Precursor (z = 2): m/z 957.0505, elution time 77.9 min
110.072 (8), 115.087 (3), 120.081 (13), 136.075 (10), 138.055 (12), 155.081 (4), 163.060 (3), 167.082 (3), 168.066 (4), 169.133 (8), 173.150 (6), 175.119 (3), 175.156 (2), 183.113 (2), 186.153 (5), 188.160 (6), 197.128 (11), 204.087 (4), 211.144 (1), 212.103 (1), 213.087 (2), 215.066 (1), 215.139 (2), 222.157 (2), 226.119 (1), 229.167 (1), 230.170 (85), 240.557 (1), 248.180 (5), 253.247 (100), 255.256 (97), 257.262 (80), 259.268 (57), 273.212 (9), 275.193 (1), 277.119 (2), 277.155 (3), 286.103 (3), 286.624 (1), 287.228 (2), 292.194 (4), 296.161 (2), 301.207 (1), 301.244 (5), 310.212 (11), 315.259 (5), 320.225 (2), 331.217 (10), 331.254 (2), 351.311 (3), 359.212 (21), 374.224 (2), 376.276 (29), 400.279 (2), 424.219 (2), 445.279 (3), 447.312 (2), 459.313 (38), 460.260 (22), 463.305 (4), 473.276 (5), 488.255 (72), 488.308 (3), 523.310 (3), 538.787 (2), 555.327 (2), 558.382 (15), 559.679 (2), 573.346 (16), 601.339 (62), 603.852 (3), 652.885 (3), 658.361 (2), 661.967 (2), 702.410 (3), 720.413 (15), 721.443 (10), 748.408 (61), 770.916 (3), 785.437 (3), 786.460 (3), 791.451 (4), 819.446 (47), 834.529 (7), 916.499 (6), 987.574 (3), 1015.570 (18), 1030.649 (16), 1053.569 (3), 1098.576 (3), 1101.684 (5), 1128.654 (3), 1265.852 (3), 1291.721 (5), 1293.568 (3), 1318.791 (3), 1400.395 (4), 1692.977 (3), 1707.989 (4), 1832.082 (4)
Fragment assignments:
m/z 376.276: y1 +K(tmt)
m/z 523.310: y2 +M(ox)
m/z 785.437: y4 +YV
m/z 359.212: b1 +(tmt)-E
m/z 488.255: b2 +E
m/z 601.339: b3 +L
m/z 748.408: b4 +F
m/z 819.446: b5 +A
m/z 916.499: b6 +P
m/z 1015.570: b7 +V
m/z 1128.654: b8 +L
m/z 1291.721: b9 +Y
m/z 459.313: y2-CH4SO
m/z 558.382: y3-CH4SO
m/z 721.443: y4-CH4SO
m/z 834.529: y5-CH4SO
m/z 1030.649: y7-CH4SO
m/z 1101.684: y8-CH4SO
m/z 331.217: a1
m/z 460.260: a2
m/z 573.346: a3
m/z 720.413: a4
m/z 791.451: a5
m/z 987.574: a7
m/z 310.212: int PVL
m/z 473.276: int PVLY
m/z 120.081: immonium F
m/z 136.075: immonium Y
m/z 230.170: cleaved tag
Peptide: (tmt)-EELFAPVLYVM(ox)K(tmt) (almost certain)
Mods: a TMT 6/10/11-plex tag on the N-terminus, oxidation on M11 and a TMT 6/10/11-plex tag on K12; Monoisotopic mass: 1912.0786 Da; Measured neutral mass: 1912.086 Da; Order taken from the database: none

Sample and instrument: Organism of origin: Lathyrus oleraceus subsp. oleraceus. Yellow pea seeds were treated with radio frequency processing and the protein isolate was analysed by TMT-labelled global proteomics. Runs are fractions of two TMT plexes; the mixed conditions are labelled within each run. Sample conditions: material: seed protein isolate. Proteolysis was carried out with trypsin. Mass spectrometer used: Q Exactive.